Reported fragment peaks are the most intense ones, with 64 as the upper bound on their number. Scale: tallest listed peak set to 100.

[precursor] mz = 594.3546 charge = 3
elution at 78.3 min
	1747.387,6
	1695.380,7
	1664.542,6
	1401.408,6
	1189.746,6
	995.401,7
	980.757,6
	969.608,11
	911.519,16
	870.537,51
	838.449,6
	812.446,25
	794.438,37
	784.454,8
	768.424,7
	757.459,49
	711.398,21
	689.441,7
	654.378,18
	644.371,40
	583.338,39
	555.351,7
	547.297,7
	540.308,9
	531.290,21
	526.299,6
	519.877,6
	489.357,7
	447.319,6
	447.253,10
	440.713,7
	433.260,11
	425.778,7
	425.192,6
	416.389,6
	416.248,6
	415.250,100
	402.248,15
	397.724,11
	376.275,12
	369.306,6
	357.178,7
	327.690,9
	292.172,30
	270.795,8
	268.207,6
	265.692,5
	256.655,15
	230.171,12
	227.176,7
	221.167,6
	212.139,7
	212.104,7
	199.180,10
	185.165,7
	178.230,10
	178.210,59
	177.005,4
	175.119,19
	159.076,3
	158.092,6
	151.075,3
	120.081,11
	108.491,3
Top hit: (tmt)-ANPAAGTVILLENLR
Confidence in the match: 99%
Not ruled out: nothing close
Intensity explained: 58%
Bond coverage: 11 of 14
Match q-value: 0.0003
Protein: Phosphoglycerate kinase 1 (Pgk1, P09411)
Position in protein: 109-123
Organism: Mus musculus
Observed mass: 1780.042 Da
Specificity: one end was not made by the enzyme
Residues whose order the peaks leave open: A1-N2, P3-A4, N13-L14
Peak annotations:
y1-NH3	158.092
int GT	159.076
y1	175.119
int IL-CO	199.180
int NP	212.104
int IL	227.176
tag ion	230.171
int LEN	357.178
y3	402.248
b2	415.250
y4	531.290
b4	583.338
y5	644.371
b5	654.378
b6	711.398
y6	757.459
a7	784.454
b7-H2O	794.438
b7	812.446
y7	870.537
b8	911.519
y8	969.608

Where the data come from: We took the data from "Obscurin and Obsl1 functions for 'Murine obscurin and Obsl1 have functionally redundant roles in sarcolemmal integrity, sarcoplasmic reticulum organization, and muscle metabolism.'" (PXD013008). organism=Mus musculus. The digest was prepared with trypsin. Spectra were recorded on LTQ Orbitrap Elite using HCD fragmentation.